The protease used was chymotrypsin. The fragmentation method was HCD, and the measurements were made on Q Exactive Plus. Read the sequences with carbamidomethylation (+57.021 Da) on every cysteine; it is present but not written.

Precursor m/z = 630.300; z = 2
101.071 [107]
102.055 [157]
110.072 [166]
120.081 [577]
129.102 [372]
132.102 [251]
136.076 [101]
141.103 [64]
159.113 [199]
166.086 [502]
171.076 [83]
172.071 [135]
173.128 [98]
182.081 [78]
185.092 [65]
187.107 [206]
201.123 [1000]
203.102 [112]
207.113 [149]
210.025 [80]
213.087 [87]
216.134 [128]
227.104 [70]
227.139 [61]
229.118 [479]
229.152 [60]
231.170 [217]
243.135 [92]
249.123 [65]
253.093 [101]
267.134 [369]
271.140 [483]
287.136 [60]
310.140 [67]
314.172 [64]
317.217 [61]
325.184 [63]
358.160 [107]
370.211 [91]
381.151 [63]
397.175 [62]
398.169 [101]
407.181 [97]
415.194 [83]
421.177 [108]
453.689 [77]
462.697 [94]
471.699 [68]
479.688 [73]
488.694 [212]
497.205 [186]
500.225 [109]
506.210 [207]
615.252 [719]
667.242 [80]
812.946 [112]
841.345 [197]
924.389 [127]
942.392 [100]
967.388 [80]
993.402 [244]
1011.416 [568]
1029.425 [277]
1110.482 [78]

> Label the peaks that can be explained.
- 132.102: y1
- 231.170: y2
- 500.225: b4
- 615.252: b5
- 841.345: b7
- 421.177: b7^2
- 942.392: b8
- 471.699: b8^2
- 1029.425: b9
- 924.389: b8-18
- 462.697: b8-18^2
- 1011.416: b9-18
- 506.210: b9-18^2
- 1110.482: b10-18
- 207.113: a2
- 381.151: int(QHD)
- 101.071: immonium Q
- 102.055: immonium E
- 110.072: immonium H
- 120.081: immonium F

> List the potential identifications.
SFQHDPETSVL
Posterior probability: 99%

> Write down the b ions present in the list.
b4, b5, b7, b8 and b9.

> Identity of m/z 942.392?
At m/z 942.392 the ion is b8, which denotes the first 8 residues (SFQHDPET), charge 1+.

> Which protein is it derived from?
Neutral alpha-glucosidase AB (GANAB, Q14697), residues 916 to 926.